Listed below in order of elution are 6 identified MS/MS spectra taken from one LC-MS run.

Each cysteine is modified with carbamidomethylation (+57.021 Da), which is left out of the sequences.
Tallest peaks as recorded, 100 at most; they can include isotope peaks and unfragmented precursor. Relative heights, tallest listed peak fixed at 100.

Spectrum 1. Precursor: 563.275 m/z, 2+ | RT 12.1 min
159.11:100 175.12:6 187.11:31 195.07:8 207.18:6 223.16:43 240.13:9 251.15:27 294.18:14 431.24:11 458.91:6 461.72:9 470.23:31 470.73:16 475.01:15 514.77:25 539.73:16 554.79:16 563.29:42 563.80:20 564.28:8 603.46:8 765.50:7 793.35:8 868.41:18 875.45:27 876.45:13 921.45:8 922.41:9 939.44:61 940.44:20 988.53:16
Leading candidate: SVAGENHHFK
Chance of being right: 90%
Molecular formula: C49H72N16O15
Labelled peaks:
mz,ion
294.18,y2
431.24,y3
868.41,y7
939.44,y8
470.23,y8^2
187.11,b2
921.45,y8-H2O
922.41,y8-NH3
461.72,y8-NH3^2
240.13,b3-H2O
159.11,a2
470.73,y8^2 M+1
940.44,y8 M+1

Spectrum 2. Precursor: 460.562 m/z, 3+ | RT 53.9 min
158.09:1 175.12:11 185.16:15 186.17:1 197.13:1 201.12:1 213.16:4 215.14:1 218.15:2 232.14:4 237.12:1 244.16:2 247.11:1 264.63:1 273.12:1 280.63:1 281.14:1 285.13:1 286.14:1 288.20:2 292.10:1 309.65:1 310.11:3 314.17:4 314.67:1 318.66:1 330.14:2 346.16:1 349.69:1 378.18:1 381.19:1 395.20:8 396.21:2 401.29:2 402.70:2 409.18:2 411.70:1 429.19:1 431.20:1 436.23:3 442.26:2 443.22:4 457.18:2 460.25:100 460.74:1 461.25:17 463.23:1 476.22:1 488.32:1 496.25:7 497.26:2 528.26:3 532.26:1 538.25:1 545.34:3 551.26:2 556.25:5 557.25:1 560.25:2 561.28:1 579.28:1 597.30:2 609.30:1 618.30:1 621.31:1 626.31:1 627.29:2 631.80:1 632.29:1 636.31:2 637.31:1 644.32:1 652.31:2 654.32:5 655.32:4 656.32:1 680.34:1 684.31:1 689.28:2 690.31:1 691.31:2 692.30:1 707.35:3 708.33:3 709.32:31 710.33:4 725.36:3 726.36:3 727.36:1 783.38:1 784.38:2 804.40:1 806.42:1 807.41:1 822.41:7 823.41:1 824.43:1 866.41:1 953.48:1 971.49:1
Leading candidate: VGDHFVAGTTYGR
Chance of being right: 99%
Molecular formula: C61H90N18O19
Labelled peaks:
mz,ion
175.12,y1
232.14,y2
395.20,y3
496.25,y4
597.30,y5
654.32,y6
725.36,y7
824.43,y8
971.49,y9
409.18,b4
556.25,b5
783.38,b8
158.09,y1-NH3
378.18,y3-NH3
636.31,y6-H2O
318.66,y6-H2O^2
707.35,y7-H2O
806.42,y8-H2O
953.48,y9-H2O
631.80,y12-H2O^2
632.29,y12-NH3^2
866.41,b9-H2O
381.19,a4
528.26,a5
310.11,int(GDH)
457.18,int(GDHF)
396.21,y3 M+1
497.26,y4 M+1
557.25,b5 M+1
637.31,y6-H2O M+1
726.36,y7 M+1
727.36,y7 M+2

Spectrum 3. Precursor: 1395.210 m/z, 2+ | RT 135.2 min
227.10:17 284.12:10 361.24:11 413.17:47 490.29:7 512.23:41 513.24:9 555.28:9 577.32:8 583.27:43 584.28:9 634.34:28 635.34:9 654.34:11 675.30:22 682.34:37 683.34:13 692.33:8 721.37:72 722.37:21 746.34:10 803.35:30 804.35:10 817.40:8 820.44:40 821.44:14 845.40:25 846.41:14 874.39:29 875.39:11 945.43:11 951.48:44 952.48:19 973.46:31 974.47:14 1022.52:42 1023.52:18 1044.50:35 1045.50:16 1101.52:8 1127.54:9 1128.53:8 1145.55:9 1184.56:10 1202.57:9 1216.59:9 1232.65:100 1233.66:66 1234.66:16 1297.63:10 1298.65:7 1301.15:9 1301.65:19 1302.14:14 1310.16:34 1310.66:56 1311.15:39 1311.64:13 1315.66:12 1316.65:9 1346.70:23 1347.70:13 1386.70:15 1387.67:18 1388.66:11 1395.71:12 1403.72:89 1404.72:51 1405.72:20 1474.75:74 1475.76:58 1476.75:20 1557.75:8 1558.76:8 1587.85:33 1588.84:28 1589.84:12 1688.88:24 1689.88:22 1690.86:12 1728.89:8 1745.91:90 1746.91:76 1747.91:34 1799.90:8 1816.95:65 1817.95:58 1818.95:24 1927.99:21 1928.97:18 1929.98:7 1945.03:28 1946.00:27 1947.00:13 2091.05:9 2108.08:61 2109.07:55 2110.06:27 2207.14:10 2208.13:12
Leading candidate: VAPEGEVYQAGTLAGNPLAMVSGSETLK
Chance of being right: 99%
Molecular formula: C121H197N31O42S
Labelled peaks:
mz,ion
361.24,y3
490.29,y4
577.32,y5
634.34,y6
721.37,y7
820.44,y8
951.48,y9
1022.52,y10
1232.65,y12
1346.70,y13
1403.72,y14
1474.75,y15
1587.85,y16
1688.88,y17
1745.91,y18
1816.95,y19
2108.08,y21
2207.14,y22
1310.16,y26^2
583.27,b6
682.34,b7
845.40,b8
973.46,b9
1044.50,b10
1101.52,b11
1202.57,b12
1315.66,b13
1386.70,b14
1557.75,b16
1728.89,y18-NH3
1927.99,y20-NH3
2091.05,y21-NH3
1301.15,y26-H2O^2
1301.65,y26-NH3^2
1184.56,b12-H2O
1297.63,b13-H2O
555.28,a6
654.34,a7
817.40,a8
227.10,int(PE)
284.12,int(PEG)
413.17,int(PEGE)
512.23,int(PEGEV)
675.30,int(PEGEVY)
513.24,int(PEGEV) M+1
584.28,b6 M+1
635.34,y6 M+1
683.34,b7 M+1
722.37,y7 M+1
821.44,y8 M+1
846.41,b8 M+1
952.48,y9 M+1
974.47,b9 M+1
1023.52,y10 M+1
1045.50,b10 M+1
1233.66,y12 M+1
1234.66,y12 M+2
1302.14,y26-NH3^2 M+1
1310.66,y26^2 M+1
1311.15,y26^2 M+2
1316.65,b13 M+1
1347.70,y13 M+1
1404.72,y14 M+1
1405.72,y14 M+2
1475.76,y15 M+1
1476.75,y15 M+2
1558.76,b16 M+1
1588.84,y16 M+1
1589.84,y16 M+2
1689.88,y17 M+1
1746.91,y18 M+1
1747.91,y18 M+2
1817.95,y19 M+1
1818.95,y19 M+2
2109.07,y21 M+1
2208.13,y22 M+1

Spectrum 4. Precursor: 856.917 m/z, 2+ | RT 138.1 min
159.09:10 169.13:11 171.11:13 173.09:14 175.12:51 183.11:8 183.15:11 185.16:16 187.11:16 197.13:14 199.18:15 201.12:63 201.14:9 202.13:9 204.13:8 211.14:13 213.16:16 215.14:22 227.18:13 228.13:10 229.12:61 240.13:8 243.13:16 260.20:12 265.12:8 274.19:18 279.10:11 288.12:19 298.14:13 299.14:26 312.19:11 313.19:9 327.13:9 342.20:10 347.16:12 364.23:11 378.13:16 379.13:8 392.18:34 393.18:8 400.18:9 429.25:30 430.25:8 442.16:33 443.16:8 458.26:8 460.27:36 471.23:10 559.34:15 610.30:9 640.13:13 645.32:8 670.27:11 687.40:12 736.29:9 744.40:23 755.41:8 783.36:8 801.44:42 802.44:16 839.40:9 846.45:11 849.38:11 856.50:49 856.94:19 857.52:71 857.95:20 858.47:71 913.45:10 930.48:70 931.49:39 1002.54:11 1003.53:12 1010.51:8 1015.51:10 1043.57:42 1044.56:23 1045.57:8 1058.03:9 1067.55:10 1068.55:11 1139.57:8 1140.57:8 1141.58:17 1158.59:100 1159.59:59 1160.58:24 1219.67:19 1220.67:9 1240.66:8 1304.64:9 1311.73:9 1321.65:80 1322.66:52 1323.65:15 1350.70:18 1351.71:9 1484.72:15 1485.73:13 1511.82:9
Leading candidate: DLYYDIENQVWVR
Chance of being right: 99%
Molecular formula: C79H113N19O24
Labelled peaks:
mz,ion
175.12,y1
274.19,y2
460.27,y3
559.34,y4
687.40,y5
801.44,y6
930.48,y7
1043.57,y8
1158.59,y9
1321.65,y10
1484.72,y11
229.12,b2
392.18,b3
670.27,b5
783.36,b6
913.45,y7-NH3
1141.58,y9-NH3
1304.64,y10-NH3
201.12,a2
215.14,int(IE-CO)
228.13,int(QV)
243.13,int(IE)
279.10,int(YD)
299.14,int(YY-CO)
327.13,int(YY)
442.16,int(YYD)
159.09,immonium W
202.13,a2 M+1
393.18,b3 M+1
443.16,int(YYD) M+1
802.44,y6 M+1
931.49,y7 M+1
1044.56,y8 M+1
1045.57,y8 M+2
1159.59,y9 M+1
1322.66,y10 M+1
1323.65,y10 M+2
1485.73,y11 M+1

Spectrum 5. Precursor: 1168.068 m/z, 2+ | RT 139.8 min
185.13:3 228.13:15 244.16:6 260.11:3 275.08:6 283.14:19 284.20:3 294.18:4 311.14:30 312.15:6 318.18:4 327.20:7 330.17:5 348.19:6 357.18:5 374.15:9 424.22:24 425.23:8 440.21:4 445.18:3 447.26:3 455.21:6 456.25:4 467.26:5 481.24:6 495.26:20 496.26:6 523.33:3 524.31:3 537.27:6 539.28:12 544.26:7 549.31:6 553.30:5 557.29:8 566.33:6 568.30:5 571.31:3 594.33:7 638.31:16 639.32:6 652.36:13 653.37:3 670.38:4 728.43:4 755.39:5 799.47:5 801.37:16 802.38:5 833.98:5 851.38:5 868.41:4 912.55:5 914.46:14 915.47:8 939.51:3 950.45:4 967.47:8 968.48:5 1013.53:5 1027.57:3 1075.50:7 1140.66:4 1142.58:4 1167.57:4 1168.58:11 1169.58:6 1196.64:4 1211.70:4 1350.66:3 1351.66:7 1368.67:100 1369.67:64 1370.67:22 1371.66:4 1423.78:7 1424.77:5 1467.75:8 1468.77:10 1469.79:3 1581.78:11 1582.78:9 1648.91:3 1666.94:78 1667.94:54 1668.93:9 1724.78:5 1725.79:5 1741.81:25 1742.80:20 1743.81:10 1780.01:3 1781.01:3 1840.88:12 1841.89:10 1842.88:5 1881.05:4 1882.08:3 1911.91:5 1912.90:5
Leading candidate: FYLAVCNVPEEVLYTNEFK
Chance of being right: 99%
Molecular formula: C109H159N23O32S
Labelled peaks:
mz,ion
294.18,y2
537.27,y4
638.31,y5
801.37,y6
914.46,y7
1013.53,y8
1142.58,y9
1368.67,y11
1467.75,y12
1581.78,y13
1741.81,y14
1840.88,y15
1911.91,y16
311.14,b2
424.22,b3
495.26,b4
594.33,b5
967.47,b8
1350.66,y11-H2O
1351.66,y11-NH3
1724.78,y14-NH3
851.38,b7-NH3
950.45,b8-NH3
283.14,a2
467.26,a4
566.33,a5
185.13,int(LA)
260.11,int(VC)
275.08,int(CN)
284.20,int(LAV)
348.19,int(YLA)
374.15,int(VCN)
440.21,int(NVPE)
447.26,int(YLAV)
455.21,int(VPEE)
568.30,int(PEEVL)
496.26,b4 M+1
639.32,y5 M+1
802.38,y6 M+1
915.47,y7 M+1
968.48,b8 M+1
1369.67,y11 M+1
1370.67,y11 M+2
1468.77,y12 M+1
1582.78,y13 M+1
1725.79,y14-NH3 M+1
1742.80,y14 M+1
1743.81,y14 M+2
1841.89,y15 M+1
1912.90,y16 M+1
Further peaks fit a co-eluting peptide: VQVETIPTGSLALDIATGVGGIPK, 2+, precursor 1168.66. Ions: b2 228.13, y2 244.16, b3 327.20, b4 456.25, b5 557.29, b6 670.38, y8 728.43, y9 799.47, y10 912.55, y11 1027.57, y12 1140.66, y13 1211.70, y18 1666.94

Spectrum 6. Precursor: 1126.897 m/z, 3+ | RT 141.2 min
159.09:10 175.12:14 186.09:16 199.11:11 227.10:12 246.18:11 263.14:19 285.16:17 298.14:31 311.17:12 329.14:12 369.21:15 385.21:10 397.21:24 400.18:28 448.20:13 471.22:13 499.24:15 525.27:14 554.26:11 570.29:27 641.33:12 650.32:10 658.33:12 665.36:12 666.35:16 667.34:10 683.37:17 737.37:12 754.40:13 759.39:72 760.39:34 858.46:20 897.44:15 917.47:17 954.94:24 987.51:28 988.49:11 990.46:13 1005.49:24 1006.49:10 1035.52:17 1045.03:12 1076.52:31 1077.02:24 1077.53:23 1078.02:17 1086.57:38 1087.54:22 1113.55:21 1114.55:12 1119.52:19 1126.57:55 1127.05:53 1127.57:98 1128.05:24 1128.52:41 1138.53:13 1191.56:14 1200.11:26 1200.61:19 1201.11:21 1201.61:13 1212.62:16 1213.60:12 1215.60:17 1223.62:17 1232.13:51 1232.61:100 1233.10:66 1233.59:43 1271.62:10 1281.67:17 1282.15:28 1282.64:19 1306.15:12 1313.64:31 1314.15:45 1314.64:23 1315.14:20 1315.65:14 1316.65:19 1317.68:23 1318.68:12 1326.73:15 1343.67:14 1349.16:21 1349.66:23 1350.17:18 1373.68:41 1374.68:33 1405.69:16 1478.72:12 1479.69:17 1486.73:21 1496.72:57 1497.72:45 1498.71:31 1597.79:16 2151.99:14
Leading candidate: KGDDLYVDVNITYPEAVLGTEVEVPTLDGEK
Chance of being right: 90%
Molecular formula: C150H236N34O54
Labelled peaks:
mz,ion
448.20,y4
759.39,y7
858.46,y8
987.51,y9
1086.57,y10
1215.60,y11
1316.65,y12
1373.68,y13
1005.49,b9
1119.52,b10
1232.61,b11
667.34,b12^2
1496.72,b13
897.44,b16^2
650.32,y12-NH3^2
658.33,b12-H2O^2
1478.72,b13-H2O
1479.69,b13-NH3
1138.53,b21-NH3^2
298.14,int(PEA)
329.14,int(DVN)
397.21,int(PEAV)
760.39,y7 M+1
1006.49,b9 M+1
1374.68,y13 M+1
1497.72,b13 M+1
1498.71,b13 M+2

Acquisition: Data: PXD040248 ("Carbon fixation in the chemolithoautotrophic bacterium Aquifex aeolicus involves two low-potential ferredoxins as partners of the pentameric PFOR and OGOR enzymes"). The sample was prepared from Aquifex aeolicus. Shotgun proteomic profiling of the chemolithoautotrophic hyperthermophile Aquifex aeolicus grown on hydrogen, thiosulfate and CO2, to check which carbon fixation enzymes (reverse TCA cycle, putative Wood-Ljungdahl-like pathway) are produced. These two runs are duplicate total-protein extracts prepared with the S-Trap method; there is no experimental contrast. The sample: strain: VF5; material: cells; medium: SME mineral medium with thiosulfate under H2/CO2; time: late exponential phase; extract: total protein extract (5% SDS), S-Trap digestion. The proteins were cleaved with trypsin. Fragment spectra were generated by HCD and measured on Q Exactive.